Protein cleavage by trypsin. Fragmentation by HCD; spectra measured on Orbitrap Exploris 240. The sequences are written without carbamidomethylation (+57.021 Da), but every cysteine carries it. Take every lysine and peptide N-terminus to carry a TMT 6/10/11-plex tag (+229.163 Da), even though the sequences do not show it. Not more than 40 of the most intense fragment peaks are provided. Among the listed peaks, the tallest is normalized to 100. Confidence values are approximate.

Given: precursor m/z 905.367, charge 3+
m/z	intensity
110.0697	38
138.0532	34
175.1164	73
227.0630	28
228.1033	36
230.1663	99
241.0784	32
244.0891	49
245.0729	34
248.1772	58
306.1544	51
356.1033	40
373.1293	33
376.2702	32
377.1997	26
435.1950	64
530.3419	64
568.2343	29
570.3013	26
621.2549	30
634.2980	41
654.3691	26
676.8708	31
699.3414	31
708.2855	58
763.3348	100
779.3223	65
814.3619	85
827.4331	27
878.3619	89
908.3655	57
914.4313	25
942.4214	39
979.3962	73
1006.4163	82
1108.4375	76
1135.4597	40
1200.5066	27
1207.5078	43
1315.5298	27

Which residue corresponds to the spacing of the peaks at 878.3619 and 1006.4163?
The match is glutamine (Q): gap 128.0544, residue mass 128.0586.

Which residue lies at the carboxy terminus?
Arginine, symbol R.

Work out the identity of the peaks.
175.1164	y1 +R
306.1544	y2 +M
435.1950	y3 +E
621.2549	y5 +AD
708.2855	y6 +S
779.3223	y7 +A
908.3655	y8 +E
979.3962	y9 +A
1108.4375	y10 +E
1207.5078	y11 +V
377.1997	b1 +M[+15.9949]
634.2980	b3 +QE
763.3348	b4 +E
878.3619	b5 +D
1006.4163	b6 +Q
1135.4597	b7 +E
570.3013	b3-CH4SO
699.3414	b4-CH4SO
814.3619	b5-CH4SO
942.4214	b6-CH4SO
1200.5066	b8-CH4SO
1315.5298	b9-CH4SO
227.0630	internal ED-H2O
244.0891	internal DQ
245.0729	internal ED
373.1293	internal EDQ
230.1663	cleaved tag

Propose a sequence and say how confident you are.
M[+15.9949]QEEDQEEDQVEAEASADEMR, secure, 99%

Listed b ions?
b1, b3, b4, b5, b6 and b7.

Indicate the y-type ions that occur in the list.
y1, y2, y3, y5, y6, y7, y8, y9, y10 and y11.

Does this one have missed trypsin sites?
No.